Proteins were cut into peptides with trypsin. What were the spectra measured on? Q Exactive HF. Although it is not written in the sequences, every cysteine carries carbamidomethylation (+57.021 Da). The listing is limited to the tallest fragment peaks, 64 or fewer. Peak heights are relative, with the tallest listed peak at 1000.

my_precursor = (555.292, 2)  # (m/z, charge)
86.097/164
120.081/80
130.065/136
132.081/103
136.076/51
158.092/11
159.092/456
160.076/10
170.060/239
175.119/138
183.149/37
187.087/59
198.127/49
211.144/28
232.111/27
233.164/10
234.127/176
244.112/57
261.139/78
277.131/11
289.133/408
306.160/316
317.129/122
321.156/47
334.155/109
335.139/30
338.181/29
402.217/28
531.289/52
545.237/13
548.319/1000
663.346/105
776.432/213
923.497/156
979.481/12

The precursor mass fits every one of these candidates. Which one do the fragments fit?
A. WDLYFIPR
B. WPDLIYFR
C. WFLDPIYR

The answer is WFLDPIYR, option C. b and y ions matched: 2 for A, 2 for B and 7 for C.

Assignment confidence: secure, 99%
Marked peaks: 175.119 [y1], 338.181 [y2], 548.319 [y4], 663.346 [y5], 776.432 [y6], 923.497 [y7], 334.155 [b2], 158.092 [y1-NH3], 321.156 [y2-NH3], 531.289 [y4-NH3], 306.160 [a2], 183.149 [internal-PI-CO], 211.144 [internal-PI], 86.097 [immonium L/I], 120.081 [immonium F], 136.076 [immonium Y], 159.092 [immonium W]